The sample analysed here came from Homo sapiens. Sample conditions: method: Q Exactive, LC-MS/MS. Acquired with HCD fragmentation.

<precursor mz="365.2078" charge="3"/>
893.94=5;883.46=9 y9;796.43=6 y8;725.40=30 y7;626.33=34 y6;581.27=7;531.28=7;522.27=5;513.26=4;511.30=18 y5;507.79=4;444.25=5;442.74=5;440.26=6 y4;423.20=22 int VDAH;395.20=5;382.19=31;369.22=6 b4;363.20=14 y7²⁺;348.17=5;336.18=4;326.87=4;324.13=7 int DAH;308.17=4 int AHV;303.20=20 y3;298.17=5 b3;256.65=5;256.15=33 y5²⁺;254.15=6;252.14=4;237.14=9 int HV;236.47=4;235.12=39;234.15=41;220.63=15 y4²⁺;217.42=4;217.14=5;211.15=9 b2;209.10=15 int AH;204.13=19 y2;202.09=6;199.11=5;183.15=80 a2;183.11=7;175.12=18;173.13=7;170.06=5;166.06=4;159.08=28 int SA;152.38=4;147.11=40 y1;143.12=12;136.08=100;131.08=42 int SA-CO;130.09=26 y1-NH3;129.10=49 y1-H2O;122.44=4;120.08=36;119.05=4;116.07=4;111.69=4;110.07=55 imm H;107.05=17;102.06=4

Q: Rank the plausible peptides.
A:
- PLSAVDAHVGK (99%)

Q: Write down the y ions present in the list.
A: y1, y2, y3, y4, y5, y6, y7, y8 and y9.

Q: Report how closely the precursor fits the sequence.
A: The deviation from the calculated m/z of 365.2049 is +8.0 ppm.

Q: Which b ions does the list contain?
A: b2, b3 and b4.